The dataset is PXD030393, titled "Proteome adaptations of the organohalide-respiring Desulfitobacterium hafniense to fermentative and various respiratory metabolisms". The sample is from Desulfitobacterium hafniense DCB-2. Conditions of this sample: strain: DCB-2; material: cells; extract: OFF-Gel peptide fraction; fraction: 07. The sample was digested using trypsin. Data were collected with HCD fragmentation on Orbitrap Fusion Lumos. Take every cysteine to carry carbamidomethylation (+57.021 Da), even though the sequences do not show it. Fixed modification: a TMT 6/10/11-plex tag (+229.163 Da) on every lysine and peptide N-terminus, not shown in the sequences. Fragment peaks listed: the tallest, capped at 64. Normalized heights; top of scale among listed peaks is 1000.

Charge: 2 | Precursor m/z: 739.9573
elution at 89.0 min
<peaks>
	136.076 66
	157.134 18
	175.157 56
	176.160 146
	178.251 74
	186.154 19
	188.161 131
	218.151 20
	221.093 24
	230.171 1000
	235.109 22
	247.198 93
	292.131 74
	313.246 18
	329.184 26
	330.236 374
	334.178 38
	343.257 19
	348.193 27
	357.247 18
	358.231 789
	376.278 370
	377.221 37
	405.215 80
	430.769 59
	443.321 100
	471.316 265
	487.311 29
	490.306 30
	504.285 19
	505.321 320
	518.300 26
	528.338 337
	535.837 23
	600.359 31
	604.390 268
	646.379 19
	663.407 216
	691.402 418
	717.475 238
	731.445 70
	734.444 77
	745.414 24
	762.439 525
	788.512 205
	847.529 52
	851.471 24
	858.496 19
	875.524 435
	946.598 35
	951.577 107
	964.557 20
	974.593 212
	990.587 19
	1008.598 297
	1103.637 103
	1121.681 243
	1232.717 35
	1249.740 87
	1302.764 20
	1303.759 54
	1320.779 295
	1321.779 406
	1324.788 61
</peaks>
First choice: QLGYALVEK
Estimated confidence: firm
Modifications: only the fixed ones | Calculated mass: 1477.8910 Da | Precursor mass error: +6.1 ppm | Explained intensity: 80% | Cleavages seen: 8 of 8 | Protein match: Phosphoribosylamine--glycine ligase (purD, B8FP07) | Location: 394-402 | Protein's organism: Desulfitobacterium hafniense | Residues whose order the peaks leave open: none
Annotated peaks: cleaved tag (230.171), b1 (358.231), b5 (762.439), b6 (875.524), b4 (691.402), a1 (330.236), y1 (376.278), b3 (528.338), y2 (505.321), y7 (1008.598), y3 (604.390), b2 (471.316), y8 (1121.681), y4 (717.475), a4 (663.407), b7 (974.593), y5 (788.512), y6 (951.577), b8 (1103.637), a2 (443.321), internal LGYA (405.215), a5 (734.444), internal GYA (292.131), precursor-NH3++ (731.445), imm Y (136.076), a6 (847.529), internal LGY (334.178), a7 (946.598), y2-H2O (487.311), internal YAL (348.193), b5-NH3 (745.414), internal GY (221.093), internal YA (235.109), b6-NH3 (858.496), y7-H2O (990.587)